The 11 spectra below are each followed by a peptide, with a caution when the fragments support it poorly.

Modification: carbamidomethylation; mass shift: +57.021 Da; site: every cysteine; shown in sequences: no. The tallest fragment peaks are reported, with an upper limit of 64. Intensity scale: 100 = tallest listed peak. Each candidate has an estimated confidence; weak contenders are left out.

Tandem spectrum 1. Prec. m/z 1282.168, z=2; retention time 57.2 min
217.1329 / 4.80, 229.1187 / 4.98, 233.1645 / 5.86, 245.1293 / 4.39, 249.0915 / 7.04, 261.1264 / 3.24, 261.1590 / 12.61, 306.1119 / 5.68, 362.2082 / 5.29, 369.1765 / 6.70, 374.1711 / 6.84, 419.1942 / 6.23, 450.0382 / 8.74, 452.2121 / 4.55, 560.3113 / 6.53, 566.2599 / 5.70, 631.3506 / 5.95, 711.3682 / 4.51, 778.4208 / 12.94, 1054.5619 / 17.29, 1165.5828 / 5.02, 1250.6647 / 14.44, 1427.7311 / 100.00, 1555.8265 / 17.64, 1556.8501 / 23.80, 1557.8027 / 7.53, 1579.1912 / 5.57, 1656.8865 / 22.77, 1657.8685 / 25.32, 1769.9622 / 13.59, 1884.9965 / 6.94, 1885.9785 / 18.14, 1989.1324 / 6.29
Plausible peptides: {"IFTM[Oxidation]GIDLTKPFEYLFATGNLR": "confident"}
Protein: DNA-directed RNA polymerase I subunit RPA2 (POLR1B, Q9H9Y6) | Stretches of unproven order: I1-F2, M4-G5, P11-E13, Y14-L15, T18-R22
Matched peaks:
- 217.1329: int. PF-CO
- 229.1187: int. ID
- 233.1645: a2
- 245.1293: int. PF
- 249.0915: int. TM[Oxidation]
- 261.1590: b2
- 306.1119: int. TM[Oxidation]G
- 362.2082: b3
- 374.1711: int. PFE
- 419.1942: int. TM[Oxidation]GI
- 560.3113: y5
- 566.2599: b5
- 631.3506: y6
- 778.4208: y7
- 1054.5619: y9
- 1165.5828: y10-H2O
- 1427.7311: y12
- 1555.8265: y13
- 1656.8865: y14
- 1769.9622: y15
- 1884.9965: y16

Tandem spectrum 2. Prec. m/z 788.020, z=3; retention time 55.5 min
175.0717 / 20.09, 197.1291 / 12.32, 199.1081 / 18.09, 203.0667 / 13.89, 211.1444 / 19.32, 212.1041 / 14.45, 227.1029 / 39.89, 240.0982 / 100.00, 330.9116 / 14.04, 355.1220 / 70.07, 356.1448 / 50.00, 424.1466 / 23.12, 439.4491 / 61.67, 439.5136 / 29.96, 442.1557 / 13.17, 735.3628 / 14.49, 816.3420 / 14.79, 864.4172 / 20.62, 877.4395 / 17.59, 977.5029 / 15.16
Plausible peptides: {"[Gln->pyro-Glu]-QQDSQPEEVM[Oxidation]DVLEM[Oxidation]VENVK": "fairly confident"}
Protein: Pinin (PNN, Q9H307) | Stretches of unproven order: Q1-Q2, Q5-V12, M15-K20
Matched peaks:
- 175.0717: int. DS-CO
- 199.1081: int. PE-CO
- 203.0667: int. DS
- 212.1041: a2
- 227.1029: int. PE
- 240.0982: b2
- 355.1220: b3
- 356.1448: int. PEE
- 424.1466: b4-H2O
- 442.1557: b4
- 735.3628: y6
- 864.4172: y7
- 977.5029: y8

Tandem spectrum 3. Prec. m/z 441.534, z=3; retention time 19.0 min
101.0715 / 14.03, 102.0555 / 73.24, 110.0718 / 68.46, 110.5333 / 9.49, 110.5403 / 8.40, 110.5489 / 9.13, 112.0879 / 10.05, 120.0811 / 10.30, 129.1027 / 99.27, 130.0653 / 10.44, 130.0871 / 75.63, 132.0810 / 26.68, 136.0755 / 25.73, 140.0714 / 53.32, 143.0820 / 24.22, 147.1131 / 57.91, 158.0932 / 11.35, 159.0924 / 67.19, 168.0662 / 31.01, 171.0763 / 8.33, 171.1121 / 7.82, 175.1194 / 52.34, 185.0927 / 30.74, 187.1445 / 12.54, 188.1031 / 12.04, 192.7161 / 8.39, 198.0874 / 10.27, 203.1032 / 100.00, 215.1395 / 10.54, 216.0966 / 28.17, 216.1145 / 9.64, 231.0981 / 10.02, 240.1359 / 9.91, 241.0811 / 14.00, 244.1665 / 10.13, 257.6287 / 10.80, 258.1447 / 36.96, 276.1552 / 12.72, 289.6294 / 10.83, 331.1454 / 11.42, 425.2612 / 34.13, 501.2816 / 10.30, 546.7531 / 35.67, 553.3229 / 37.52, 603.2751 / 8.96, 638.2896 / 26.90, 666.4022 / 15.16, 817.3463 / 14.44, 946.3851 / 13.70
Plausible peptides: {"TEWSREEEEK": "leaning"}
Matched peaks:
- 102.0555: imm E
- 112.0879: imm R-NH3
- 129.1027: y1-H2O
- 130.0871: y1-NH3
- 147.1131: y1
- 159.0924: imm W
- 203.1032: y3^2+
- 231.0981: b2
- 258.1447: y2-H2O
- 276.1552: y2
- 546.7531: y8^2+

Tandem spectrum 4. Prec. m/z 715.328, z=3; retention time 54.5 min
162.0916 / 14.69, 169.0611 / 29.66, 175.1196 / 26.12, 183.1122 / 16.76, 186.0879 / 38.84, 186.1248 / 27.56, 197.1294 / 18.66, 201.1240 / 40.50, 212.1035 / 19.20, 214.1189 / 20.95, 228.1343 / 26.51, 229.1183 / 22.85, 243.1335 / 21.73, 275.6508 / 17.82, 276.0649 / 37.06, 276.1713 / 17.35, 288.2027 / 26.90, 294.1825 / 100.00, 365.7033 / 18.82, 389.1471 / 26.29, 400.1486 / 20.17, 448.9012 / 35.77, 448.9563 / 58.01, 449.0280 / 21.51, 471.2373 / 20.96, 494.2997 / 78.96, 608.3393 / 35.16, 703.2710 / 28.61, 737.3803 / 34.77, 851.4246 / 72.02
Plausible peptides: no peptide assigned

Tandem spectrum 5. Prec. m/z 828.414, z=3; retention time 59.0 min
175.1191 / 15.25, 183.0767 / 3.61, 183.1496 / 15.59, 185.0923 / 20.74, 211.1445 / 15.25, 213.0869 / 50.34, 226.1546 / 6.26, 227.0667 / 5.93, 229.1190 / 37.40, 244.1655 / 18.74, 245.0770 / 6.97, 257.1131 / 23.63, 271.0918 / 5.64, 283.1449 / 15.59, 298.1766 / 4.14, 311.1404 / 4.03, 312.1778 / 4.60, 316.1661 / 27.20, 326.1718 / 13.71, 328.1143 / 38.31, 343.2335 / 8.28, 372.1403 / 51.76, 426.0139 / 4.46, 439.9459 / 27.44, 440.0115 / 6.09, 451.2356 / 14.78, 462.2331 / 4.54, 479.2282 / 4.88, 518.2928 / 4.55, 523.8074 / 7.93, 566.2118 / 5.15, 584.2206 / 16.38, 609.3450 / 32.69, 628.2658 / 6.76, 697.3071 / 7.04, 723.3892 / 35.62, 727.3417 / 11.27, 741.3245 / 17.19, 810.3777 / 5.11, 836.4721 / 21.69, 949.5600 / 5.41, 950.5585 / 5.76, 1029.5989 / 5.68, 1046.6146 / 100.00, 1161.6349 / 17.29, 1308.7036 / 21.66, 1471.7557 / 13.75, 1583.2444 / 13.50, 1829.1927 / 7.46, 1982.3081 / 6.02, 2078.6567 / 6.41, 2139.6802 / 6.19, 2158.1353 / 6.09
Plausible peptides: unidentified

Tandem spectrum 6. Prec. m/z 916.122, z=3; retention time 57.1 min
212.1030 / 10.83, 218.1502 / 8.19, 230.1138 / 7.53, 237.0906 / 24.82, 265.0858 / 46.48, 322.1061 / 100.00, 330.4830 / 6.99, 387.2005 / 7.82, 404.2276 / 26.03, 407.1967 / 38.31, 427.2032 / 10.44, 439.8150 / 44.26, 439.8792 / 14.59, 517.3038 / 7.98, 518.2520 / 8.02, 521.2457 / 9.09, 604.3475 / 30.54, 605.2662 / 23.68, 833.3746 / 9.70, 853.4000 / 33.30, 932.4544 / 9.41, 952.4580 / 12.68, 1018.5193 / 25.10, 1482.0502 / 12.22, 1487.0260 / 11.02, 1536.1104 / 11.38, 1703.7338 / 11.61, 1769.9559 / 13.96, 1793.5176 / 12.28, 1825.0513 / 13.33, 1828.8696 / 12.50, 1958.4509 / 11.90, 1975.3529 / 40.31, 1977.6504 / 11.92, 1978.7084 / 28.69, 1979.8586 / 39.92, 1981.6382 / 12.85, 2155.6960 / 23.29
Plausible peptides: none found

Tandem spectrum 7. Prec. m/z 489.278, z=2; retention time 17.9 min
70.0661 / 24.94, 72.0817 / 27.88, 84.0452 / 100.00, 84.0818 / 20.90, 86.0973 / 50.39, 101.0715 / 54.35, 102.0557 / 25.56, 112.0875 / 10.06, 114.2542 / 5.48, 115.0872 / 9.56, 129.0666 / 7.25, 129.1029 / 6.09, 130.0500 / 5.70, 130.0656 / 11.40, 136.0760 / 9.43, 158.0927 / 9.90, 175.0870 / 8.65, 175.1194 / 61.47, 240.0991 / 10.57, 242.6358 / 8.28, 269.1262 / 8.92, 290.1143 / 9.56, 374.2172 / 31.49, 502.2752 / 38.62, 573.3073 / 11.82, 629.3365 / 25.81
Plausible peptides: not identified

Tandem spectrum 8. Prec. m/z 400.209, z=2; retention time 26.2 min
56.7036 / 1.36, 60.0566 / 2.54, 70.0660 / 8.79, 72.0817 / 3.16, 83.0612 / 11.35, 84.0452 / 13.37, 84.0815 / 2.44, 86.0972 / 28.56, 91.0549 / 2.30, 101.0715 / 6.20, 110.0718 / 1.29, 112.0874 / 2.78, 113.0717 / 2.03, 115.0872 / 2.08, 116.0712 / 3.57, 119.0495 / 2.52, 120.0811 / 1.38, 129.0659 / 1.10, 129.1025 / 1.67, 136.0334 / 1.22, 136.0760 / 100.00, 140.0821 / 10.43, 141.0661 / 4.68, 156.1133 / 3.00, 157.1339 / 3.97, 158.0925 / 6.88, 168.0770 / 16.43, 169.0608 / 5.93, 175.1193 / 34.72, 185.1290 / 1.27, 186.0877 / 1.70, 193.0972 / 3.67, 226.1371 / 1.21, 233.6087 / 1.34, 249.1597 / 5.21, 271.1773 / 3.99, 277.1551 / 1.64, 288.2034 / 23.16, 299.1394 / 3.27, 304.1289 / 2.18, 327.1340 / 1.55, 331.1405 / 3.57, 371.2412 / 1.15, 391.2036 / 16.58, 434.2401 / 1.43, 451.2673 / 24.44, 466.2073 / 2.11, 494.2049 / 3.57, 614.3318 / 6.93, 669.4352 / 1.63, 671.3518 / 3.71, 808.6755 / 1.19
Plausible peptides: {"QGDQPVR": "tentative", "QGVPENR": "doubtful"}
Matched peaks under the best match:
- 70.0660: imm P
- 72.0817: imm V
- 84.0452: imm Q-NH3
- 101.0715: a1
- 112.0874: imm R-NH3
- 158.0925: a2
- 168.0770: b2-H2O
- 169.0608: b2-NH3
- 175.1193: y1
- 186.0877: b2
- 371.2412: y3
- 391.2036: parent-H2O^2+
- 614.3318: y5
- 671.3518: y6

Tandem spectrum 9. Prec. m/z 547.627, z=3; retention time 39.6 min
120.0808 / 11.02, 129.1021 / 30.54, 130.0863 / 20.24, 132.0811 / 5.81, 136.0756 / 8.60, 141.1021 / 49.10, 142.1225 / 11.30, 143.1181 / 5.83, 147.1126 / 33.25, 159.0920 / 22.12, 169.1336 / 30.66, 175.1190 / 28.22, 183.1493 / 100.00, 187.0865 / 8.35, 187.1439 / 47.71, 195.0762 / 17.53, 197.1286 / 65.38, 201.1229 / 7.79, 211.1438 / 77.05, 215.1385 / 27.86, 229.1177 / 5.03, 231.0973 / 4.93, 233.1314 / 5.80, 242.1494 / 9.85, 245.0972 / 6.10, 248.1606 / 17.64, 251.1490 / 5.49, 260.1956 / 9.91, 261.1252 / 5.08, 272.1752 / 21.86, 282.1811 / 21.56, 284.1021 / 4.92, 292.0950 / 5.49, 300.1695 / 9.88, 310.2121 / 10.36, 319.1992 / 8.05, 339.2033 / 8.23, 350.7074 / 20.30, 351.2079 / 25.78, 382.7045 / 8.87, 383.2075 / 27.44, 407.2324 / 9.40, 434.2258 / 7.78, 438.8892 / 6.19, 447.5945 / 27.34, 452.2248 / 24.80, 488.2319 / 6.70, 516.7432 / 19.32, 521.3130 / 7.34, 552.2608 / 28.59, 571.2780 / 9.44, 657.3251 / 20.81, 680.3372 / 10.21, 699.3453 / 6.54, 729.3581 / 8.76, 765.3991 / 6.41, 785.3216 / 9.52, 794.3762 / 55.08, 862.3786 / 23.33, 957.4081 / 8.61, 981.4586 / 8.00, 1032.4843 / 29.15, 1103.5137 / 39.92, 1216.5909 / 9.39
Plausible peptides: unknown

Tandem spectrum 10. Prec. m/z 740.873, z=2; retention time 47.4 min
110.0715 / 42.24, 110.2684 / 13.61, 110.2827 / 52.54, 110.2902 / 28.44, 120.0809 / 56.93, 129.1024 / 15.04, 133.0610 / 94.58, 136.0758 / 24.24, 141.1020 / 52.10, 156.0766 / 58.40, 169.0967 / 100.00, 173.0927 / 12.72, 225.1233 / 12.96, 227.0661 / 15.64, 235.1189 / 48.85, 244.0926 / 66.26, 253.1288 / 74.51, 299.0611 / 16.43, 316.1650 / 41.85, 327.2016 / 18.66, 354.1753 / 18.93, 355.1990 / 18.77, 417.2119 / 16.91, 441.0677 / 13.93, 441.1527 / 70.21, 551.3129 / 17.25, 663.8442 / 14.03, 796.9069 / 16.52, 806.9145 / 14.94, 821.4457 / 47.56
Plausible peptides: no peptide assigned

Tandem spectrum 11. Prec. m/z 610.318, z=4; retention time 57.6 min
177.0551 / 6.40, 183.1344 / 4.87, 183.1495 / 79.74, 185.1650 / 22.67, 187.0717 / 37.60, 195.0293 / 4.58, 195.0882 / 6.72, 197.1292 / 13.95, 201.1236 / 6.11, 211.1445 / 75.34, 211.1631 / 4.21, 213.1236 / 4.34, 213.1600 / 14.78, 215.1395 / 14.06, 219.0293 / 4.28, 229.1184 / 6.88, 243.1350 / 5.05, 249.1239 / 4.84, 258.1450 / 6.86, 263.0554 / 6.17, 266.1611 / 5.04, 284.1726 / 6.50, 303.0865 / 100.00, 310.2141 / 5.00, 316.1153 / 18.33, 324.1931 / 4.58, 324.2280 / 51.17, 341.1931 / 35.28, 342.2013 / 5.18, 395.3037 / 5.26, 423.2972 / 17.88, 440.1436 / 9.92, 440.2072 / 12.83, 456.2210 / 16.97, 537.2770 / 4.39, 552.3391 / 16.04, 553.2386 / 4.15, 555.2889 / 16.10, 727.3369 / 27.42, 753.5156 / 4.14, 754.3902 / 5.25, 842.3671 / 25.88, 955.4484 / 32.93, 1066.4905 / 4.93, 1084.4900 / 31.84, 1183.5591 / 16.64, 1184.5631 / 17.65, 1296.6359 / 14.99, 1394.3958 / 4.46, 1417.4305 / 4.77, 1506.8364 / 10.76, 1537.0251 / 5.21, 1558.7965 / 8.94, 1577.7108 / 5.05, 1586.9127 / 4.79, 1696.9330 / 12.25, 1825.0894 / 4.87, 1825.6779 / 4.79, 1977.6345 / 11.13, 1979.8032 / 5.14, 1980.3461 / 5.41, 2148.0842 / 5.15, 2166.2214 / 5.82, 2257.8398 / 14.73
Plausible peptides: no peptide assigned

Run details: The sample comes from Homo sapiens. The sample: strain: Flp-In T-REx HEK293; material: cell lysate; genotype: stable expression of EGFP-CALCOCO1; treatment: bait: EGFP-CALCOCO1; extract: GFP immunoprecipitate. Proteins were digested with trypsin. Acquired on Q Exactive with HCD.